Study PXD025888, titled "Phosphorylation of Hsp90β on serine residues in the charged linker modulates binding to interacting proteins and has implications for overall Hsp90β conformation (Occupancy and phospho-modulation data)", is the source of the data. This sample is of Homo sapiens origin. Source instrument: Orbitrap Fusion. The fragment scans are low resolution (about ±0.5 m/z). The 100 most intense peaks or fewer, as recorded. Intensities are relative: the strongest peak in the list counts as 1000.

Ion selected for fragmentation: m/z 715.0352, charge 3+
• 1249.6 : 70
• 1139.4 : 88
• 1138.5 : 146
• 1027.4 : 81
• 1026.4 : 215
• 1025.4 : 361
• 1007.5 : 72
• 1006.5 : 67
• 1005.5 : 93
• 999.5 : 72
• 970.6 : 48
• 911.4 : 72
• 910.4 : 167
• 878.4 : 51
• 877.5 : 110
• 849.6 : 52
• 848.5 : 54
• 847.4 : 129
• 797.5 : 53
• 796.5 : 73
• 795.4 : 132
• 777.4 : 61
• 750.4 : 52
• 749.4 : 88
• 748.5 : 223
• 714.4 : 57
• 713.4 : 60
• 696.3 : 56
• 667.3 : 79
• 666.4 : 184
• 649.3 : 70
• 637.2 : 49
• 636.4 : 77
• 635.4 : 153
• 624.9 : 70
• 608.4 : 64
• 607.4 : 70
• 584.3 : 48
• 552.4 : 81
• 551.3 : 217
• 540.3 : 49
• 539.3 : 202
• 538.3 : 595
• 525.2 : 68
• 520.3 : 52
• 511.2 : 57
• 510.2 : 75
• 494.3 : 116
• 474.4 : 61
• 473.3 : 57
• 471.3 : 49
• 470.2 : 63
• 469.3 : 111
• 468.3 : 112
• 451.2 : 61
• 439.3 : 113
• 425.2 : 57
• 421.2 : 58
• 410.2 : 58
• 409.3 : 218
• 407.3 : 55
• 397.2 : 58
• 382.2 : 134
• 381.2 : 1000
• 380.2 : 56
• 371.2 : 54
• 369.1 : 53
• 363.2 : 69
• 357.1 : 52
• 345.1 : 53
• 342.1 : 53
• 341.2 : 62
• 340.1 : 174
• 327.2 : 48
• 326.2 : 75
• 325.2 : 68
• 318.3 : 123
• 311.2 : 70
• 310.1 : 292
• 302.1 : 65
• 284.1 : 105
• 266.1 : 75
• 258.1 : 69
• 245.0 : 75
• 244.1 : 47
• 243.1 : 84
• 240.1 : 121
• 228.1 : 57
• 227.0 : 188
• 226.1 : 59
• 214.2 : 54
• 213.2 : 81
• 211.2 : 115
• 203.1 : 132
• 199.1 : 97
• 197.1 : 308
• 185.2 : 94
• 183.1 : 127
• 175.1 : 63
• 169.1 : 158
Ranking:
1. PVIVEPLEQLDDEDGLPEK(+8) - 0.99
Modified residues: a heavy SILAC label on K19; Chemical formula: C88[13C]6H151N19[15N]2O35; Precursor mass error: +0.7 ppm; Explained intensity: 60%; Organism: Homo sapiens; Observed mass: 2142.084 Da; Residues the ladder does not order: P1-V2, E18-K19
Fragment matches: y3 = 381.2; b5 = 538.3; y9 = 1025.4; b2 = 197.1; b3 = 310.1; b7 = 748.5; b4 = 409.3; y5 = 551.3; y9 13C = 1026.4; b5 13C = 539.3; y6 = 666.4; y8 = 910.4; a2 = 169.1; b6 = 635.4; y10 = 1138.5; y3 13C = 382.2; y7 = 795.4; b6++ = 318.3; y4 = 494.3; b8++ = 439.3; b8 = 877.5; y2 = 284.1; b9 = 1005.5; y10 13C = 1139.4; b7 13C = 749.4; y5 13C = 552.4; y6 13C = 667.3; b6 13C = 636.4; y2-H2O = 266.1; y7 13C = 796.5; y9-H2O = 1007.5; y8 13C = 911.4; y11-NH3 = 1249.6; y6-NH3 = 649.3; y3-H2O = 363.2; b9 13C = 1006.5; y7-H2O = 777.4; b4 13C = 410.2; b5-H2O = 520.3; b8 13C = 878.4